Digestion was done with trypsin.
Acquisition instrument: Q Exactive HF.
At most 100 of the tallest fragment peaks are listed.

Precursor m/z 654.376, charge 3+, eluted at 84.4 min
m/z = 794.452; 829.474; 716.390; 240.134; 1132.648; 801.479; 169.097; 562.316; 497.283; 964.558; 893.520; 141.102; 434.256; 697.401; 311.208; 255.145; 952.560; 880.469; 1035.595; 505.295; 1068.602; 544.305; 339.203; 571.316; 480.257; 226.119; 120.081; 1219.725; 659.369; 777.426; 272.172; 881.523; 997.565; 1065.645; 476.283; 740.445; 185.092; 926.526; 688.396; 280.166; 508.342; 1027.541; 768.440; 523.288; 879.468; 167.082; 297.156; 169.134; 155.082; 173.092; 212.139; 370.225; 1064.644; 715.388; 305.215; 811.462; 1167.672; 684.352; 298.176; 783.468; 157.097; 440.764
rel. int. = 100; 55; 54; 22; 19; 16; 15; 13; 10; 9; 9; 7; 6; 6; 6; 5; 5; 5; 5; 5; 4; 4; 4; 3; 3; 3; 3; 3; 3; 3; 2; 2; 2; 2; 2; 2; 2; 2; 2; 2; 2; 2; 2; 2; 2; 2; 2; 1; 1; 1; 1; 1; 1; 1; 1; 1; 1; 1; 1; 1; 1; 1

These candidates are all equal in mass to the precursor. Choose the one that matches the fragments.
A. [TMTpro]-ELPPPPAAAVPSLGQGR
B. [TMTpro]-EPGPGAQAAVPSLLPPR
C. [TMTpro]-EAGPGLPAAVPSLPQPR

C = [TMTpro]-EAGPGLPAAVPSLPQPR. How many b and y ions does each candidate match? 3 for A, 3 for B and 18 for C.

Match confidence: firm
Annotation:
141.102 → PA-CO internal
155.082 → GP internal
157.097 → PS-CO internal
167.082 → PS-H2O internal
169.097 → PA internal
185.092 → PS internal
226.119 → PQ internal
240.134 → PAA internal
255.145 → y2-NH3
272.172 → y2
280.166 → PSL-H2O internal
298.176 → PSL internal
305.215 → tag ion
339.203 → LPQ internal
434.256 → b1
480.257 → y4-NH3
497.283 → y4
505.295 → b2
523.288 → PSLPQ internal
544.305 → b3-H2O
562.316 → b3
659.369 → b4
688.396 → a5
697.401 → y6
716.390 → b5
777.426 → y7-NH3
794.452 → y7
801.479 → a6
811.462 → b6-H2O
829.474 → b6
893.520 → y8
926.526 → b7
964.558 → y9
997.565 → b8
1035.595 → y10
1068.602 → b9
1132.648 → y11
1167.672 → b10